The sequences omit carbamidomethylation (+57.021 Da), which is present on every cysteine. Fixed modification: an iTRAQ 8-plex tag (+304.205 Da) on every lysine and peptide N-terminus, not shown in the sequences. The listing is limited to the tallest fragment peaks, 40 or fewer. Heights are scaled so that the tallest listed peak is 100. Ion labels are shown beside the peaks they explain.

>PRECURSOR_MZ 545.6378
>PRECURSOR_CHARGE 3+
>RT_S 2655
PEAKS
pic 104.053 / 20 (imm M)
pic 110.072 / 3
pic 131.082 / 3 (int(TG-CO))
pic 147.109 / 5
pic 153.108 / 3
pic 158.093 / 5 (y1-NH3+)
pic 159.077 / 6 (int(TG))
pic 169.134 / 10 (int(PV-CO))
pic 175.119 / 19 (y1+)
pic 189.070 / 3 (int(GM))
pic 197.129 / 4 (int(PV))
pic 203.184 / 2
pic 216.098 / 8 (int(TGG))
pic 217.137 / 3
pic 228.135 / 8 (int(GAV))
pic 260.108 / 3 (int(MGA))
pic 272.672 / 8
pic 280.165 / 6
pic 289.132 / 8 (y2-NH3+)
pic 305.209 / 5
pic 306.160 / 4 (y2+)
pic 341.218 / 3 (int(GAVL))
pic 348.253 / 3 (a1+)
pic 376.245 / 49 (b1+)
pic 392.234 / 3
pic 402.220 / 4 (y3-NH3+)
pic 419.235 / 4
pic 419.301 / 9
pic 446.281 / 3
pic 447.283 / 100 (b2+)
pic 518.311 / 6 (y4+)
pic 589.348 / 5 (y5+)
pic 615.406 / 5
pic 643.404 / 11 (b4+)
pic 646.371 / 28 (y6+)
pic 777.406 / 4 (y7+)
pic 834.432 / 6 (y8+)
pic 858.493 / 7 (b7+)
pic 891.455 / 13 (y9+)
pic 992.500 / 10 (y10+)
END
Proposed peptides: {"AAPVTGGMGAVLMR": "99%"}
Formula: C63[13C]7H123N20[15N]O19S2
Cleavages seen: 11 of 13
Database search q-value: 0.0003
Observed mass: 1633.892 Da
Order taken from the database: P3-V4, V11-L12

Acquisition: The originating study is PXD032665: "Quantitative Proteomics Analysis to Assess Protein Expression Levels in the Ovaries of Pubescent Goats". The analysed material came from Capra hircus. The proteins underwent trypsin digestion. Analysis was carried out on Q Exactive HF.